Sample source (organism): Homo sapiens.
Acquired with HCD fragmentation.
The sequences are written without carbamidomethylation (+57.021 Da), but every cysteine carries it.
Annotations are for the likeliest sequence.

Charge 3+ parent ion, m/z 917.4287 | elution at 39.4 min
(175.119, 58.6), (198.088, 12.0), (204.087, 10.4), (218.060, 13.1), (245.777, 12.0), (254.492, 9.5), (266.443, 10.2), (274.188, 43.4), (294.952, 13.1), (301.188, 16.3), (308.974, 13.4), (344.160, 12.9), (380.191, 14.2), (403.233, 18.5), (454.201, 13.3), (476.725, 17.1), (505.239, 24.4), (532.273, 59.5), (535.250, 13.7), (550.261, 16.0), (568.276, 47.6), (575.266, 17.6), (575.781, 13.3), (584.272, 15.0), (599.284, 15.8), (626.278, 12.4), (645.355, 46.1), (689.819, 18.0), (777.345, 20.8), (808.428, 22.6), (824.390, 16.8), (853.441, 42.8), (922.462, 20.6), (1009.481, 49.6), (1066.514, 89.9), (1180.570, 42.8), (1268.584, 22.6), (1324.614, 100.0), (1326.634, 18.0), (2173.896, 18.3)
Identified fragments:
y1	175.12
y2	274.19
internal PGPGA	380.19
y3	403.23
y4	532.27
b7-H2O	550.26
b7	568.28
y5	645.36
y13-NH3^2	689.82
y6	808.43
y7	922.46
y8	1009.48
y9	1066.51
y10	1180.57
b17	1268.58
y12	1324.61
Candidate: TSPGPGASASAGAGAGASAGSNGSNYLEEVR
Confidence in the match: high
Elemental formula: C111H176N36O46
Mass error: +3.8 ppm
Bond coverage: 13 of 30
Protein: E3 ubiquitin-protein ligase Praja-1 (PJA1, Q8NG27)
Position in protein: 415-445